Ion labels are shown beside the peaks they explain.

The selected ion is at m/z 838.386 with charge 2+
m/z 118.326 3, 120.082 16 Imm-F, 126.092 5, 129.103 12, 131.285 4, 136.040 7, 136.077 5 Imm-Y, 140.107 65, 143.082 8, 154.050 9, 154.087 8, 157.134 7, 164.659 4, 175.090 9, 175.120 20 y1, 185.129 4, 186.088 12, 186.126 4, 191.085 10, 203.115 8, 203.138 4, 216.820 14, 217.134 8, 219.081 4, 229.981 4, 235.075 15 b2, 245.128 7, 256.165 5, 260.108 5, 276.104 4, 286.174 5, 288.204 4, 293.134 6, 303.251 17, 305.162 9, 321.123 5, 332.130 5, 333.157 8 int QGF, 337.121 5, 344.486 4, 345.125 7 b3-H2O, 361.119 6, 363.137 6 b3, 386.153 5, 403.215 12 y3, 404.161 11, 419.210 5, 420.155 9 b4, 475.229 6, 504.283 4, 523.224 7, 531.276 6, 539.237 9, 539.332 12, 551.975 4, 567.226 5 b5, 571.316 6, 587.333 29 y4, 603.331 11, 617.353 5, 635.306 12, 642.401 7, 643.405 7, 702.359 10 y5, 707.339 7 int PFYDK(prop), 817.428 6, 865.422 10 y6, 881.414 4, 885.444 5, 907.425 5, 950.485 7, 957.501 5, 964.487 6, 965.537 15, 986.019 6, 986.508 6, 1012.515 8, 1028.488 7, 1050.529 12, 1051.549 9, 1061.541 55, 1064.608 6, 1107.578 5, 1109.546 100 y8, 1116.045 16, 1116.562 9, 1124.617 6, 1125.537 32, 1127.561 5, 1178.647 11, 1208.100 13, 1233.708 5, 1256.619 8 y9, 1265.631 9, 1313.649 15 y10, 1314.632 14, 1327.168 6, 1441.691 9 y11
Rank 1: SM(ox)QGFPFYDK(prop)PMR (confidence 90%)
Modifications: oxidation on M2 and propionylation on K10 | Monoisotopic mass: 1674.7534 Da | Share of listed intensity explained: 29% | Backbone bonds with an ion: 9 of 12 | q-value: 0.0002 | Source protein: U1 small nuclear ribonucleoprotein A (SNRPA, P09012) | Residues: 71-83 | Precursor neutral mass: 1674.757 Da | Order not fixed by the main ion series: S1-M2, P6-F7, P11-M12

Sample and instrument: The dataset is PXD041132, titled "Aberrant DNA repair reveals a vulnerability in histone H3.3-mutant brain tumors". The sample was prepared from Homo sapiens. Experimental condition: strain: U2OS; material: cells (histone gel bands from total extract). For digestion, trypsin was used. Fragment spectra were generated by HCD and measured on Q Exactive HF.